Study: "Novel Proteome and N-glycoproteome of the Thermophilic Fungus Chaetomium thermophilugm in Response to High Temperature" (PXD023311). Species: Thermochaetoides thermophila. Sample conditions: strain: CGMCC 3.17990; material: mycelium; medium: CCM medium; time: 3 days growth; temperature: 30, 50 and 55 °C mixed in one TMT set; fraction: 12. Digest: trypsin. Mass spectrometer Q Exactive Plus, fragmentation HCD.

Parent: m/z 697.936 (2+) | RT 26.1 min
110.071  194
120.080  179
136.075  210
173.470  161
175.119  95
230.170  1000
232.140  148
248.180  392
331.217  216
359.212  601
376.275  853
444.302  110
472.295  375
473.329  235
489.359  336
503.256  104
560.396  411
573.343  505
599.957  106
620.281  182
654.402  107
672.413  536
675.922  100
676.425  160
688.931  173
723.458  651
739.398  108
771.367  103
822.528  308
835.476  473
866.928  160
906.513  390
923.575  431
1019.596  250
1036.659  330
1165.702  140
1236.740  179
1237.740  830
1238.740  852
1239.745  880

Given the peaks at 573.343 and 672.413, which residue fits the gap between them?
Between the peaks lies a gap of 99.070, matching valine (V), for which the residue mass is 99.068.

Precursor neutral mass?
1393.857 Da. Working: subtract the proton mass 1.00728 from the m/z, then multiply by 2.

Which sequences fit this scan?
[TMT6plex]-ELTVYALK[TMT6plex] 99%

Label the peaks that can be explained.
imm Y at 136.08, whole tag at 230.17, a(1) at 331.22, b(1) at 359.21, y(1) at 376.28, a(2) at 444.30, b(2) at 472.30, y(2) at 489.36, y(3) at 560.40, b(3) at 573.34, b(4)-H2O at 654.40, b(4) at 672.41, precursor-H2O(2+) at 688.93, y(4) at 723.46, y(5) at 822.53, b(5) at 835.48, b(6) at 906.51, y(6) at 923.58, b(7) at 1019.60, y(7) at 1036.66